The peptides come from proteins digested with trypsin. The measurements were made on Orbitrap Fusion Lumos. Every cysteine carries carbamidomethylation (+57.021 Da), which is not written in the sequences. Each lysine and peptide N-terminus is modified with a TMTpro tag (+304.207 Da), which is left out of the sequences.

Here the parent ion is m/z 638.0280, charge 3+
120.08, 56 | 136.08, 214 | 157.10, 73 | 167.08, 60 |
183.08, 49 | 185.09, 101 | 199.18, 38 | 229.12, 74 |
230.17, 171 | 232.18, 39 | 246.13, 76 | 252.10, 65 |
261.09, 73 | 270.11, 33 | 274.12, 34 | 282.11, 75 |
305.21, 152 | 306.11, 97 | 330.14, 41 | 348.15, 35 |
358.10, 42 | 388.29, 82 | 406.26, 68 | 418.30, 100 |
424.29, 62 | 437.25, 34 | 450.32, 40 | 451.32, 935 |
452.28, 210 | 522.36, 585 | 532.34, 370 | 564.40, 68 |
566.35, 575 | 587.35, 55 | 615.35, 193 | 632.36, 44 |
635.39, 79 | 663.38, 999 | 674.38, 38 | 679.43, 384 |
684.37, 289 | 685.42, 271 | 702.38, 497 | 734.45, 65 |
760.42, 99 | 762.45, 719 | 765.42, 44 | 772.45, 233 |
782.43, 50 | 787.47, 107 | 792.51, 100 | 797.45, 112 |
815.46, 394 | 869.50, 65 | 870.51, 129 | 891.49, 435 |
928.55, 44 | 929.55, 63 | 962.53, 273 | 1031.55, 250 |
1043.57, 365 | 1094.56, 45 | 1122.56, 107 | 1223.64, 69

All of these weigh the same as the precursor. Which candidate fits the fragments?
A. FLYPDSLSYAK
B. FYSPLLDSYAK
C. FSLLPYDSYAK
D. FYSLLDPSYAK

Option D: FYSLLDPSYAK. Matched b and y fragment ions: 5 for A, 7 for B, 5 for C and 11 for D.

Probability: 99%
Peak identities: {"120.08": "imm F", "136.08": "imm Y", "157.10": "internal PS-CO", "167.08": "internal PS-H2O", "185.09": "internal PS", "229.12": "internal LD", "305.21": "whole tag", "330.14": "internal PSY-H2O", "348.15": "internal PSY", "424.29": "a1", "451.32": "y1", "452.28": "b1", "522.36": "y2", "587.35": "a2", "615.35": "b2", "632.36": "p-NH3+++", "674.38": "a3", "684.37": "b3-H2O", "685.42": "y3", "702.38": "b3", "772.45": "y4", "787.47": "a4", "797.45": "b4-H2O", "815.46": "b4", "869.50": "y5", "928.55": "b5", "1043.57": "b6"}